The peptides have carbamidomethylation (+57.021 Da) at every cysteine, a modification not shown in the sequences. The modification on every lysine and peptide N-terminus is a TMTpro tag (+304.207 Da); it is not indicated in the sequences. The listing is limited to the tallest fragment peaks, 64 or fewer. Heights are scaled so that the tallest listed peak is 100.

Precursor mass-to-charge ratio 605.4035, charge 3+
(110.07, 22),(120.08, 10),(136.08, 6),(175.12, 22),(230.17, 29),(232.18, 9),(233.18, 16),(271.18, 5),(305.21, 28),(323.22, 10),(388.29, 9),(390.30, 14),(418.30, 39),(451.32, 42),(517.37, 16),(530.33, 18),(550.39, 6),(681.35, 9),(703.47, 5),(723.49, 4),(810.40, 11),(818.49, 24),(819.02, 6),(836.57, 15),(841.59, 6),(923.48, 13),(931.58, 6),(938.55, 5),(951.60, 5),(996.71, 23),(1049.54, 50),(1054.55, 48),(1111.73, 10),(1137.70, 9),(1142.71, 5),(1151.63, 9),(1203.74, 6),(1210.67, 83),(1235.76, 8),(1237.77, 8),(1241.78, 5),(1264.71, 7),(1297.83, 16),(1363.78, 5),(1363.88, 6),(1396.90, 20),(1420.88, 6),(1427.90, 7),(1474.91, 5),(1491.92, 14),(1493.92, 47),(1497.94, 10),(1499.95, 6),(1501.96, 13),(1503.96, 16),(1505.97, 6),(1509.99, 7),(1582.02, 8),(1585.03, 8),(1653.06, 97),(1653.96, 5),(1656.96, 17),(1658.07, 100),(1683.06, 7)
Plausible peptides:
1) IVSVDLKK, probability 99%
Calculated mass: 1813.1859 Da | Error: +1.5 ppm | Explained intensity: 22% | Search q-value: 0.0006 | From protein: Biotin--protein ligase (HLCS, A0A9F2KUD1) | Order taken from the database: S3-V4
What each peak is: tag ion at 305.21; a1 at 390.30; b1 at 418.30; y1 at 451.32; b2 at 517.37; b4 at 703.47; b5 at 818.49; b6 at 931.58; y3 at 996.71; y4 at 1111.73; y6 at 1297.83; b7 at 1363.88; y7 at 1396.90

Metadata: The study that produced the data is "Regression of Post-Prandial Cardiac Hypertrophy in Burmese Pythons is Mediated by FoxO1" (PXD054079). Species sampled: Python bivittatus. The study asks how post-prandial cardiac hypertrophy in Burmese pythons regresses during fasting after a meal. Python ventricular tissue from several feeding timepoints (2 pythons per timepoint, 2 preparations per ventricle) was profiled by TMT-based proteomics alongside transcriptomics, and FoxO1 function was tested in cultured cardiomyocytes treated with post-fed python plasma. Recorded for this sample: material: heart ventricle tissue; mixed: pooled feeding timepoints (TMT multiplex). Peptides were generated by digestion with trypsin. The peptides were measured on Q Exactive HF-X. Multiply charged fragments may be listed at their singly charged m/z, since the data were charge-deconvoluted.